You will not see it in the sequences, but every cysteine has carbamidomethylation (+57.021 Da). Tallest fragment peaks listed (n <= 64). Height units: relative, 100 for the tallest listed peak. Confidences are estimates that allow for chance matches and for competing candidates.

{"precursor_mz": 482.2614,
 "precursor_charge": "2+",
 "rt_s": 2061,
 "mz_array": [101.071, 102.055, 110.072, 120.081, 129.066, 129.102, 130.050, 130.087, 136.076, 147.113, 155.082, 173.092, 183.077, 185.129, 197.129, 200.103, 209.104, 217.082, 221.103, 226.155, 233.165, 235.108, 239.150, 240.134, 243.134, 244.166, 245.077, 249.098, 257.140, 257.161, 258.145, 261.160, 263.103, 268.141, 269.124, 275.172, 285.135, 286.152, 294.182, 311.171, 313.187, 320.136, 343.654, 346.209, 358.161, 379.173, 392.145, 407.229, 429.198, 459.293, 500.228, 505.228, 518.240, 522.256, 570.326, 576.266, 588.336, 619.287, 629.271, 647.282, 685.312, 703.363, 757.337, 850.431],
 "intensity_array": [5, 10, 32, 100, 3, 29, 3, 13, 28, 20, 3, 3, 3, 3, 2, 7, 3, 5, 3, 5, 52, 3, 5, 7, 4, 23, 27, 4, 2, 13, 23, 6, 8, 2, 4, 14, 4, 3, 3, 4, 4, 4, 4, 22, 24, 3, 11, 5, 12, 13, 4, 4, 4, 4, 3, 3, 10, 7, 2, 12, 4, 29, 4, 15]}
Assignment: LFDELAQK (99%)
Mods: none
Theoretical neutral mass: 962.5073 Da
Cleavages seen: 7 of 7
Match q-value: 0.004
Source protein: AFG1-like ATPase (Afg1l, Q3V384)
Precursor neutral mass: 962.508 Da
Fragment ions: imm(Q) at 101.071 | imm(E) at 102.055 | imm(F) at 120.081 | y1-H2O at 129.102 | y1-NH3 at 130.087 | y1 at 147.113 | internal LA at 185.129 | internal AQ at 200.103 | internal DE-CO at 217.082 | a2 at 233.165 | internal FD-CO at 235.108 | internal EL at 243.134 | internal DE at 245.077 | y2-H2O at 257.161 | y2-NH3 at 258.145 | b2 at 261.160 | internal FD at 263.103 | y2 at 275.172 | internal LAQ at 313.187 | y3 at 346.209 | internal DEL at 358.161 | internal FDE at 392.145 | internal DELA at 429.198 | y4 at 459.293 | b4 at 505.228 | y5-H2O at 570.326 | y5 at 588.336 | y6 at 703.363 | y7 at 850.431

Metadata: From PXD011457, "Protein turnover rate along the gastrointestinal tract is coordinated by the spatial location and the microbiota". Source species: Mus musculus. Sample conditions: fraction: SAX fraction pH 3. Digestion of the proteins employed trypsin. Ions fragmented via HCD.